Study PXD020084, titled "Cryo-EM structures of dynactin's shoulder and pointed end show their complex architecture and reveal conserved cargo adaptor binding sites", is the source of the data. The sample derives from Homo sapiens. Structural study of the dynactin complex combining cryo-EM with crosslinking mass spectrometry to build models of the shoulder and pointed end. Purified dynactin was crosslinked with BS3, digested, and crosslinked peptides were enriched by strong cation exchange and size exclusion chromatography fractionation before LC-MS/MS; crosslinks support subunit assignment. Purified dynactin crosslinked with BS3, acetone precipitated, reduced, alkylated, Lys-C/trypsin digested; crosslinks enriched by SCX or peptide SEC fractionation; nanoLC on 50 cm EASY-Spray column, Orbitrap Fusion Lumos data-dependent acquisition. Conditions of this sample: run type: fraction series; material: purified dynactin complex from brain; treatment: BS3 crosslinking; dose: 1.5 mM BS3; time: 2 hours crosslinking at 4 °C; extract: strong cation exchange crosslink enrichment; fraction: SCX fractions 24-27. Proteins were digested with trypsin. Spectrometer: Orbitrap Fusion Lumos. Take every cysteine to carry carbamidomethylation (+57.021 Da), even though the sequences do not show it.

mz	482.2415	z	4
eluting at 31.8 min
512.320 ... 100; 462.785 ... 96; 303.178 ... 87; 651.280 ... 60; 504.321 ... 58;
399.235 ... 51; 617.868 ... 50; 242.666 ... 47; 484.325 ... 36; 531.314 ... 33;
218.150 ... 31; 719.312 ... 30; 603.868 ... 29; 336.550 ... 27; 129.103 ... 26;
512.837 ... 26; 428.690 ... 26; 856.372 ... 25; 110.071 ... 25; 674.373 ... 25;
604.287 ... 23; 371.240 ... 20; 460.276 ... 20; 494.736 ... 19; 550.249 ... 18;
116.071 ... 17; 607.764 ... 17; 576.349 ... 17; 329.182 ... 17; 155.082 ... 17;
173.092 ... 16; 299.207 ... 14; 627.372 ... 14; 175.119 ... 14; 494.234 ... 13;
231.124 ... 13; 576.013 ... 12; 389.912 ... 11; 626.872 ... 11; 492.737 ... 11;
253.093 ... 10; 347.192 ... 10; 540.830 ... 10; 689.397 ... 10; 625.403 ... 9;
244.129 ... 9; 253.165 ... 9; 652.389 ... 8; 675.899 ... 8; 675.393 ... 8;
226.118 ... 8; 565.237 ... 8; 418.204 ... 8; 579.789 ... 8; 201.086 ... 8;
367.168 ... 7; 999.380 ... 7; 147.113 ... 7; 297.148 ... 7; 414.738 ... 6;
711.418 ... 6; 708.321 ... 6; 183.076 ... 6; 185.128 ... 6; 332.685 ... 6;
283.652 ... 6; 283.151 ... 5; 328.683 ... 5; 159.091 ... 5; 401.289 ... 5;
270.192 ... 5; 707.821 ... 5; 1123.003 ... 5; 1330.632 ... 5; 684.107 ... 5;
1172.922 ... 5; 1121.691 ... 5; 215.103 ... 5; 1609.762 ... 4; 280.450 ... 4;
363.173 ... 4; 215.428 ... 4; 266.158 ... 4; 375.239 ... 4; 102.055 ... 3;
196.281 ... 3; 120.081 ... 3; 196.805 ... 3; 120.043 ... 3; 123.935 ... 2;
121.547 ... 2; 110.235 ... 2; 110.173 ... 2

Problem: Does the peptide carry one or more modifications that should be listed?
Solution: No.

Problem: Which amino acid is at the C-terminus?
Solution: Residue: arginine (R).

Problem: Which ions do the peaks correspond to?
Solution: {"512.320": "b4", "303.178": "y2", "651.280": "y10 2+", "399.235": "b3", "484.325": "a4", "719.312": "y5", "428.690": "y6 2+", "856.372": "y6", "110.071": "H immonium", "604.287": "y4", "371.240": "a3", "550.249": "y8 2+", "607.764": "y9 2+", "175.119": "y1", "492.737": "y7 2+", "625.403": "b5", "253.165": "b2-NH3", "418.204": "y3", "367.168": "y8 3+", "708.321": "y11 2+ 13C", "159.091": "W immonium", "270.192": "b2", "707.821": "y11 2+", "102.055": "E immonium"}

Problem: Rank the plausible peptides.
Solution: IREILSDDKHDWDQR
Confidence: almost certain
Next best: n/a